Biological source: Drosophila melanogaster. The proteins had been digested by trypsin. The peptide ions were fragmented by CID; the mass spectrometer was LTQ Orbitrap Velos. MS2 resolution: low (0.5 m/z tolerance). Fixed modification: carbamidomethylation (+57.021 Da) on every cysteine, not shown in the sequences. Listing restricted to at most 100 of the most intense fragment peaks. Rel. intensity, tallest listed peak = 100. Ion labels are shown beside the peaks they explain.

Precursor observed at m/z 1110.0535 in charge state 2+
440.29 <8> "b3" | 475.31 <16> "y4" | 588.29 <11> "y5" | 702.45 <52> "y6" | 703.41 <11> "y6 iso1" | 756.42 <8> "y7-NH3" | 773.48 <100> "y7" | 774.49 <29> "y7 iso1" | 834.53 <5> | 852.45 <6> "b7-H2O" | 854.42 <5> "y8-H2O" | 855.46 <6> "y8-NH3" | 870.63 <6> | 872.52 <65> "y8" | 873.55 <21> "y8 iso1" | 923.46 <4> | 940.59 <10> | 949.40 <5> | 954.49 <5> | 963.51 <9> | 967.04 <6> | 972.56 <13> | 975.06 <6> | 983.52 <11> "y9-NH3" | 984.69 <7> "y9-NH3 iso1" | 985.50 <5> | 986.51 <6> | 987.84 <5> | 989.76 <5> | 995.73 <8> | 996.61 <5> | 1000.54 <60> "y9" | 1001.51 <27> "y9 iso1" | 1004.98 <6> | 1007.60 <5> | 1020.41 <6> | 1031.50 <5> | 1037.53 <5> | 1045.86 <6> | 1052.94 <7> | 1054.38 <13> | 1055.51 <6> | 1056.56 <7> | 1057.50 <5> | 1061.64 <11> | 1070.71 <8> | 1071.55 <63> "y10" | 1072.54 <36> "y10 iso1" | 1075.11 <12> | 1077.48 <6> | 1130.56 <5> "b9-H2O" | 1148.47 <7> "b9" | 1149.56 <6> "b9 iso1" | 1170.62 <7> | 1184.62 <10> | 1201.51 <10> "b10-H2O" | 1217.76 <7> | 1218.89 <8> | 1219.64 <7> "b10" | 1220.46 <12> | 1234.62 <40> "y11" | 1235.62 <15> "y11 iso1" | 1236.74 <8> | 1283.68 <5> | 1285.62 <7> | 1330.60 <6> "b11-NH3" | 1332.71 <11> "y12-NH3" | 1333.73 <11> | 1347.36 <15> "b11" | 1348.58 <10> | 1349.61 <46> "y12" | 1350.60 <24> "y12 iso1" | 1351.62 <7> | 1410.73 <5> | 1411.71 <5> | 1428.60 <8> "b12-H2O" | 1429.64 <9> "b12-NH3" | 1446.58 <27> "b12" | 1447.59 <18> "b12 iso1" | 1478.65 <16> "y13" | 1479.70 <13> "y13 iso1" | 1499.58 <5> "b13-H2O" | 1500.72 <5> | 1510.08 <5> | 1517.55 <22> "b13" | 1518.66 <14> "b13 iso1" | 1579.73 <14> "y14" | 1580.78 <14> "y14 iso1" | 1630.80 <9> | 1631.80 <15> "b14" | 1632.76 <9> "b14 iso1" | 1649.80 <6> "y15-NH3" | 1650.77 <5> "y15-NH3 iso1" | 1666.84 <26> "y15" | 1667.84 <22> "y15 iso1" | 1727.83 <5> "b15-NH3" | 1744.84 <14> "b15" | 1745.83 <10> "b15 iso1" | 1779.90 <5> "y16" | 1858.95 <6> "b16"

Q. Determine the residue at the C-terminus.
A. Residue: arginine (R).

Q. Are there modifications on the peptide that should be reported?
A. No, nothing to report.

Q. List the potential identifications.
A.
#1 YLYLSTEDYAQVANLNSVR 99%

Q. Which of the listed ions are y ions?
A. y4, y5, y6, y7, y8, y9, y10, y11, y12, y13, y14, y15 and y16.